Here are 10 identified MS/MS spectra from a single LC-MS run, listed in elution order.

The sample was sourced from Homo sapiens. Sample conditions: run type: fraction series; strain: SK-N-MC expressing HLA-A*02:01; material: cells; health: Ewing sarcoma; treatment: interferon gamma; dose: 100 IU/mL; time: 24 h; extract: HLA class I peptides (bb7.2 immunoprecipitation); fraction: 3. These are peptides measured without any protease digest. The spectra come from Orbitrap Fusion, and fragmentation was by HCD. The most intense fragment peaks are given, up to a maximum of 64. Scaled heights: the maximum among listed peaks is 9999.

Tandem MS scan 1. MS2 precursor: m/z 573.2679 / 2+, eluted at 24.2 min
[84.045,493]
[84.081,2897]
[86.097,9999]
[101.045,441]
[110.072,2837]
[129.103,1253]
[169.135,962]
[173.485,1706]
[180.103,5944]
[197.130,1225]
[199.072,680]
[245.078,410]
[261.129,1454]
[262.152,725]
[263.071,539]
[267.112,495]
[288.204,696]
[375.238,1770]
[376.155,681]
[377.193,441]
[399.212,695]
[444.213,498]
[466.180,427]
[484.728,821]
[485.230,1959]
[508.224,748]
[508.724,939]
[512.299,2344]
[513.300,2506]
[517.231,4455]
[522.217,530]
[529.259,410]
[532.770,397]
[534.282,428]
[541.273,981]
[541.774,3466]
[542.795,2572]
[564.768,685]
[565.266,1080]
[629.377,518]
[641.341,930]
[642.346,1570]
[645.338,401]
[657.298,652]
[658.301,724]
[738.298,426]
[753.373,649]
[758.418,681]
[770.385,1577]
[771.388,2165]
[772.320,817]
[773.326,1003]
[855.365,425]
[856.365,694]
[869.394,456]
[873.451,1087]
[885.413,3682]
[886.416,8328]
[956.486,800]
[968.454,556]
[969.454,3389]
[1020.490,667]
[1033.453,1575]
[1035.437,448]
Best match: IM(+15.99)DEEHSRL
Estimated confidence: confident
Peak labels:
86.097 → imm. L/I
885.413 → y7+
110.072 → imm. H
512.299 → y4+
375.238 → y3+
770.385 → y6+
261.129 → b2+
197.130 → b2-CH4SO+
541.273 → precursor-CH4SO++
641.341 → y5+
288.204 → y2+
376.155 → b3+
968.454 → y8-CH4SO+
84.045 → imm. E-H2O

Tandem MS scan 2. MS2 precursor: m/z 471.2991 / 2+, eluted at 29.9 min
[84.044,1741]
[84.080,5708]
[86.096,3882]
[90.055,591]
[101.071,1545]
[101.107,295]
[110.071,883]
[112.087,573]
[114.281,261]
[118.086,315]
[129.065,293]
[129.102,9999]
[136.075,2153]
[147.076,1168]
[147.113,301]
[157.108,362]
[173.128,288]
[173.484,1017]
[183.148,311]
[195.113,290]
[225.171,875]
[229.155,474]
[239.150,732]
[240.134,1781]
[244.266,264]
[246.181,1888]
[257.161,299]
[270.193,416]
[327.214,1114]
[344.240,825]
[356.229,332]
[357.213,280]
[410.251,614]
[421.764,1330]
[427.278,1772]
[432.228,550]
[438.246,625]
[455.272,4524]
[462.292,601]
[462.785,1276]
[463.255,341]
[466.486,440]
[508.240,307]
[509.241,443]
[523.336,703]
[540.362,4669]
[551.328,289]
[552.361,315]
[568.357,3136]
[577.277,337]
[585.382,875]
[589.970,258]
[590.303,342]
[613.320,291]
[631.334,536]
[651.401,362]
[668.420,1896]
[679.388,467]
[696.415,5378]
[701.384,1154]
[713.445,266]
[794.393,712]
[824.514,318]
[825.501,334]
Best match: RLGQIQKV
Estimated confidence: confident
Peak labels:
84.080 → imm. K-NH3
696.415 → b6+
540.362 → a5+
455.272 → b4+
86.096 → imm. L/I
568.357 → b5+
668.420 → a6+
246.181 → y2+
427.278 → a4+
84.044 → imm. Q-NH3
101.071 → imm. Q
462.785 → precursor-NH3++
327.214 → b3+
438.246 → b4-NH3+
462.292 → precursor-H2O++
112.087 → imm. R-NH3
229.155 → y2-NH3+
679.388 → b6-NH3+
270.193 → b2+
356.229 → y3-H2O+
824.514 → b7+
118.086 → y1+
101.107 → imm. K
551.328 → b5-NH3+
357.213 → y3-NH3+

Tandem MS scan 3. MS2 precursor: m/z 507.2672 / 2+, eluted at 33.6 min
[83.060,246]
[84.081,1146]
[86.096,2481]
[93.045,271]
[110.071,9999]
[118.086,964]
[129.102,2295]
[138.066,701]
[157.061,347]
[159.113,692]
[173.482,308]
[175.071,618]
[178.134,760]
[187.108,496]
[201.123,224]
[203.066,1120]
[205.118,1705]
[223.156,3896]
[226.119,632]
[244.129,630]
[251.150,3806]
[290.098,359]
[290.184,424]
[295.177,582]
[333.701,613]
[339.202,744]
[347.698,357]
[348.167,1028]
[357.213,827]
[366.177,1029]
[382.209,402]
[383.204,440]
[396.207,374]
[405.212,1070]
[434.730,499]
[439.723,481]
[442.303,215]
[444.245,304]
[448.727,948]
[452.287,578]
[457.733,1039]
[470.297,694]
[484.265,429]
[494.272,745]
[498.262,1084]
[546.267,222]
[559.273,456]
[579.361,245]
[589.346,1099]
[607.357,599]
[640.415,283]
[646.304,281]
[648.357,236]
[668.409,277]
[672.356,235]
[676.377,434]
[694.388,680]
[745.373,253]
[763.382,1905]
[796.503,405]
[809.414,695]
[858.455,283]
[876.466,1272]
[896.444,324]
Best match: HLDKISDSV
Estimated confidence: confident
Peak labels:
110.071 → imm. H
223.156 → a2+
251.150 → b2+
86.096 → imm. L/I
763.382 → y7+
205.118 → y2+
876.466 → y8+
84.081 → imm. K-NH3
203.066 → internal SD
589.346 → b5-H2O+
498.262 → precursor-H2O++
405.212 → b7++
366.177 → b3+
348.167 → b3-H2O+
118.086 → y1+
448.727 → b8++
357.213 → internal LDK
494.272 → b4+
809.414 → b7+
470.297 → internal LDKI
694.388 → b6+
244.129 → internal DK
175.071 → internal SD-CO
607.357 → b5+
295.177 → b5-H2O++
187.108 → y2-H2O+
439.723 → b8-H2O++
676.377 → b6-H2O+
396.207 → b7-H2O++
290.098 → internal SDS
347.698 → b6++
896.444 → b8+
444.245 → internal DKIS
858.455 → y8-H2O+
745.373 → y7-H2O+
579.361 → a5+
648.357 → y6+
201.123 → internal IS

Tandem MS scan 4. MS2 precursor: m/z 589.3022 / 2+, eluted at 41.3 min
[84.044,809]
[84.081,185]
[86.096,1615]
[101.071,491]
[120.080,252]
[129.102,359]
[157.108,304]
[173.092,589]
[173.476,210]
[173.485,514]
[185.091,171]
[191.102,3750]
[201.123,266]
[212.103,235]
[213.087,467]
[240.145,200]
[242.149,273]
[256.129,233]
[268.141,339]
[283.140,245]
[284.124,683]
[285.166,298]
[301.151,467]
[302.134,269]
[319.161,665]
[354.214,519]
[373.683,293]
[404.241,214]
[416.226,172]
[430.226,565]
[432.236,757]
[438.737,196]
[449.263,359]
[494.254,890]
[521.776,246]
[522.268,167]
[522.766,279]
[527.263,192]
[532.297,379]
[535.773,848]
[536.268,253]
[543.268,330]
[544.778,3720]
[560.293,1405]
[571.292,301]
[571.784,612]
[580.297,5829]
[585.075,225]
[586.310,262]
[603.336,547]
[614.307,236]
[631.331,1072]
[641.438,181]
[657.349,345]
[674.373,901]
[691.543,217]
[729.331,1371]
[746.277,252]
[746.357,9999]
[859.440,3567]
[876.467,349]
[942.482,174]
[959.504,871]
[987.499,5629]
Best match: RQFQADLQTA
Estimated confidence: confident
Peak labels:
746.357 → b6+
580.297 → precursor-H2O++
987.499 → b8+
191.102 → y2+
544.778 → b9++
859.440 → b7+
86.096 → imm. L/I
560.293 → b4+
729.331 → b6-NH3+
631.331 → b5+
494.254 → b8++
959.504 → a8+
535.773 → b9-H2O++
84.044 → imm. Q-NH3
432.236 → b3+
319.161 → y3+
173.092 → y2-H2O+
430.226 → b7++
603.336 → a5+
101.071 → imm. Q
301.151 → y3-H2O+
532.297 → a4+
268.141 → b2-NH3+
543.268 → b4-NH3+
285.166 → b2+
373.683 → b6++
242.149 → internal LQ
302.134 → y3-NH3+
536.268 → b9-NH3++
120.080 → imm. F
614.307 → b5-NH3+
404.241 → a3+

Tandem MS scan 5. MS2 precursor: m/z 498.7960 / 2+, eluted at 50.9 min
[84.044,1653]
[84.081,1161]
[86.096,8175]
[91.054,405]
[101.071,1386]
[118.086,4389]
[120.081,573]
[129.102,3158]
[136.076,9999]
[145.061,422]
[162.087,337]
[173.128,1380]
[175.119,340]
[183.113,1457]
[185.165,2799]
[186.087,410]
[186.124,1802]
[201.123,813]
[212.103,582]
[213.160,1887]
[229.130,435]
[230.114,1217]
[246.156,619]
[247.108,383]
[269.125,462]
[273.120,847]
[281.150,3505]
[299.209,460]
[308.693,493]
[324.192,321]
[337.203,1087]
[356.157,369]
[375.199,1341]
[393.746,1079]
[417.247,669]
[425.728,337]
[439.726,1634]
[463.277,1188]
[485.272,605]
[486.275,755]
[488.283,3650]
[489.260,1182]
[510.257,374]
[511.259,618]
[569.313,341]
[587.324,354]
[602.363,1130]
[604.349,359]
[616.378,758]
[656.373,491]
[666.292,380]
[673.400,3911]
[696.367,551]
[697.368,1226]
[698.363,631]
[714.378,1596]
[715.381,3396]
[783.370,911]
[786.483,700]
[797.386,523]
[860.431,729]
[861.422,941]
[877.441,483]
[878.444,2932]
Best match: (-17.03)-QVLGKIERA
Estimated confidence: confident
Peak labels:
86.096 → imm. L/I
673.400 → y6+
488.283 → y4+
84.044 → a1+
183.113 → a2+
101.071 → imm. Q
375.199 → y3+
84.081 → imm. K-NH3
337.203 → y6++
393.746 → y7++
616.378 → y5+
786.483 → y7+
246.156 → y2+
308.693 → y5++
656.373 → y6-NH3+
299.209 → internal LGK
229.130 → y2-NH3+
324.192 → b3+
Probably mixed in: VLSGQTQYV [z=2] - y1+ 118.086, b2+ 213.160, y2+ 281.150, b5+ 485.272, y4+ 510.257, b7+ 714.378, b8+ 877.441

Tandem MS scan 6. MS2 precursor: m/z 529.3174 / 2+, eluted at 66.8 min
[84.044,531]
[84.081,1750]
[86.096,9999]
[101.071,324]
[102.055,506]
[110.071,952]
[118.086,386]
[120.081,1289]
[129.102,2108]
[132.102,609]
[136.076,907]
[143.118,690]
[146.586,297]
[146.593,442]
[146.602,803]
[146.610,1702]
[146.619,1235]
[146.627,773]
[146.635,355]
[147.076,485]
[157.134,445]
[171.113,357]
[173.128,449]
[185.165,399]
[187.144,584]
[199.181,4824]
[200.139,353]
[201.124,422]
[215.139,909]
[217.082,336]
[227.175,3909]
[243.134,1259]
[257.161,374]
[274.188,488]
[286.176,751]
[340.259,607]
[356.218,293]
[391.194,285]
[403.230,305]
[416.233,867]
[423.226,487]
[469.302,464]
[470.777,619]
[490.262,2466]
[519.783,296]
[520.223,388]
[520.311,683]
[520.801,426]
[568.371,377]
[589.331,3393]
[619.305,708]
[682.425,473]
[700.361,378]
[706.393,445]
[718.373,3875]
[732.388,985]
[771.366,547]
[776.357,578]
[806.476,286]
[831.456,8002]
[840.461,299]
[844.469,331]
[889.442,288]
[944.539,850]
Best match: LLLEVSERV
Estimated confidence: confident
Peak labels:
86.096 → imm. L/I
831.456 → y7+
199.181 → a2+
227.175 → b2+
718.373 → y6+
589.331 → y5+
490.262 → y4+
243.134 → internal LE
215.139 → internal LE-CO
416.233 → y7++
944.539 → y8+
520.311 → precursor-H2O++
470.777 → b8++
340.259 → b3+
84.044 → imm. E-H2O
102.055 → imm. E
274.188 → y2+
469.302 → b4+
520.801 → precursor-NH3++
118.086 → y1+
700.361 → y6-H2O+
568.371 → b5+
257.161 → y2-NH3+
217.082 → internal SE
403.230 → y3+
356.218 → internal LLE

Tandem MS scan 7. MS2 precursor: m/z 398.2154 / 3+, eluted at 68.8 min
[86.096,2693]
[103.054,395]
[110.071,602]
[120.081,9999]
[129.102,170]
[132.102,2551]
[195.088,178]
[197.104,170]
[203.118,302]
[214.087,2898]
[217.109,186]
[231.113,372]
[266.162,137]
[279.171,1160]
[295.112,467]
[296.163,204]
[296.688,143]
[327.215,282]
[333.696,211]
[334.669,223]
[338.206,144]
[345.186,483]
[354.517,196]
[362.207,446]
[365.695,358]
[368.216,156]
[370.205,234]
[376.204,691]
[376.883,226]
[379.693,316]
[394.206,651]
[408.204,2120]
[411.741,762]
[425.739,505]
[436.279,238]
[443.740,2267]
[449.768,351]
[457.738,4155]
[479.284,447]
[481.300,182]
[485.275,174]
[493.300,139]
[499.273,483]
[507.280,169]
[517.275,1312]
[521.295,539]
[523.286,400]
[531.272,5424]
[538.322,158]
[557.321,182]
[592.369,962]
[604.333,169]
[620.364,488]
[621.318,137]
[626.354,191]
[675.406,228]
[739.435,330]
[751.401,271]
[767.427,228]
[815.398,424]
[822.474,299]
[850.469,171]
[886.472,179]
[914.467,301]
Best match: FM(+15.99)LGRHGVFL
Estimated confidence: confident
Peak labels:
120.081 → imm. F
531.272 → b9++
457.738 → b8++
86.096 → imm. L/I
132.102 → y1+
408.204 → b7++
279.171 → y2+
110.071 → imm. H
295.112 → b2+
815.398 → b7+
523.286 → y9++
231.113 → b2-CH4SO+
449.768 → y8++
379.693 → b6++
914.467 → b8+
327.215 → internal LGR
751.401 → b7-CH4SO+
376.883 → precursor-CH4SO+++
557.321 → b5-CH4SO+
886.472 → a8+
195.088 → internal HG
850.469 → b8-CH4SO+
621.318 → b5+

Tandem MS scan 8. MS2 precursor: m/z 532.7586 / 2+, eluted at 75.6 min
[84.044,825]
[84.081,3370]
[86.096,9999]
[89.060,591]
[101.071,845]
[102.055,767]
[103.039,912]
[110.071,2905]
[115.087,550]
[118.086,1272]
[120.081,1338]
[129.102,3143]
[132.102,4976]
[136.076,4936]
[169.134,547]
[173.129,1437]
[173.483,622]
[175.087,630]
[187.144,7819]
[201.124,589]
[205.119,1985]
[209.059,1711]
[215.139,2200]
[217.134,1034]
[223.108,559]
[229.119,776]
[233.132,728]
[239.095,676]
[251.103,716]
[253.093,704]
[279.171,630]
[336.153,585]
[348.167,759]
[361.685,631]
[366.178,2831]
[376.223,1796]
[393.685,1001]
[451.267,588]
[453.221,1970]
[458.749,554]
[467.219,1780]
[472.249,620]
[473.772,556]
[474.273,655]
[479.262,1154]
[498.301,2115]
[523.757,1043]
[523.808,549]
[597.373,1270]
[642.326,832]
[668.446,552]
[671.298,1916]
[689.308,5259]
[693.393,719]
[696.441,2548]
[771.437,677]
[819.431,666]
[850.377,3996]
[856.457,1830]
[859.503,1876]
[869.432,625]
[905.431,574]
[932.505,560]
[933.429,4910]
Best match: TILDHLYSC
Estimated confidence: probable
Peak labels:
86.096 → imm. L/I
187.144 → a2+
136.076 → imm. Y
850.377 → y7+
110.071 → imm. H
366.178 → internal LDH
215.139 → b2+
856.457 → b7+
209.059 → y2+
479.262 → internal ILDH
523.757 → precursor-H2O++
693.393 → b6+
472.249 → b8++

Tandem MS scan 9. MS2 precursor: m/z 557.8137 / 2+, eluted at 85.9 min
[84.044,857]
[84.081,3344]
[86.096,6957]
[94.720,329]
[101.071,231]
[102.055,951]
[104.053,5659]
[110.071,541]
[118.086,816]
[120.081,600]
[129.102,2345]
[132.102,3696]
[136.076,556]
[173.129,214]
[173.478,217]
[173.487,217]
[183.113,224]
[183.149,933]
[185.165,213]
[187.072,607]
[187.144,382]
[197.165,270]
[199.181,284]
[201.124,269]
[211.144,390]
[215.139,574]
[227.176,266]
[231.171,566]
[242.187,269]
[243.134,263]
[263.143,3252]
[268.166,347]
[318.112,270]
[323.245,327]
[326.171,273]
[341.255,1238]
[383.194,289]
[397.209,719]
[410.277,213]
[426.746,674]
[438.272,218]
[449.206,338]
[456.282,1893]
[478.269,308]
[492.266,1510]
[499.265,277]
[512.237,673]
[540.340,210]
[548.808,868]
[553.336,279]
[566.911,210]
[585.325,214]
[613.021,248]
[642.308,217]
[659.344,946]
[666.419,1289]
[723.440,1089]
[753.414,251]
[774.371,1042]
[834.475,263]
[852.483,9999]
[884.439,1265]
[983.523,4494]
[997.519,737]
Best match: KLVDPLGEML
Estimated confidence: confident
Peak labels:
852.483 → b8+
86.096 → imm. L/I
104.053 → imm. M
983.523 → b9+
132.102 → y1+
84.081 → imm. K-NH3
263.143 → y2+
456.282 → b4+
492.266 → b9++
666.419 → b6+
341.255 → b3+
723.440 → b7+
774.371 → y7+
102.055 → imm. E
659.344 → y6+
183.149 → internal PL-CO
548.808 → precursor-H2O++
84.044 → imm. E-H2O
397.209 → internal PLGE
426.746 → b8++
187.072 → internal GE
211.144 → internal PL
268.166 → b5-H2O++
449.206 → y4+
323.245 → b3-H2O+
383.194 → internal DPLG
553.336 → b5+
326.171 → internal DPL
318.112 → internal GEM
242.187 → b2+
834.475 → b8-H2O+
438.272 → b4-H2O+

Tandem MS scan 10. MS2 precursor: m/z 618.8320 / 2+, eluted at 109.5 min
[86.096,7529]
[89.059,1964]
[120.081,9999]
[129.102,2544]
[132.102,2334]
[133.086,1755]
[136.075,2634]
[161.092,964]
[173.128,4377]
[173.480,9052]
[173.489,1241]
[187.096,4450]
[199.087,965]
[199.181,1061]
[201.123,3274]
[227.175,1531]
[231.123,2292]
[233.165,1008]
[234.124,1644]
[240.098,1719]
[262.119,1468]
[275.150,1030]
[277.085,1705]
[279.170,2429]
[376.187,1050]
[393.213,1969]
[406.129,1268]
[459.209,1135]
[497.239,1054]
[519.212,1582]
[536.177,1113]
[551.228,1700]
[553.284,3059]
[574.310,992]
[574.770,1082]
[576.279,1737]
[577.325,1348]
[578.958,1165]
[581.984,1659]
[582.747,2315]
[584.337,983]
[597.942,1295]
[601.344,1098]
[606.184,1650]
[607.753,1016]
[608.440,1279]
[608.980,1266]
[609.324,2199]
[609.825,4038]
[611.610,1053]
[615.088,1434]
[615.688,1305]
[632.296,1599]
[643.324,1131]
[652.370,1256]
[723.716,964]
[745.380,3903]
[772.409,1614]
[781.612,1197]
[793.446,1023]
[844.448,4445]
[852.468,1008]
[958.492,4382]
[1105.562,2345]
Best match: LLM(+15.99)EELVNFI
Estimated confidence: confident
Peak labels:
120.081 → imm. F
86.096 → imm. L/I
844.448 → b7+
958.492 → b8+
609.825 → precursor-H2O++
745.380 → b6+
279.170 → y2+
1105.562 → b9+
132.102 → y1+
393.213 → y3+
632.296 → b5+
519.212 → internal LM(+15.99)EE
227.175 → b2+
406.129 → internal M(+15.99)EE
199.181 → a2+
376.187 → y3-NH3+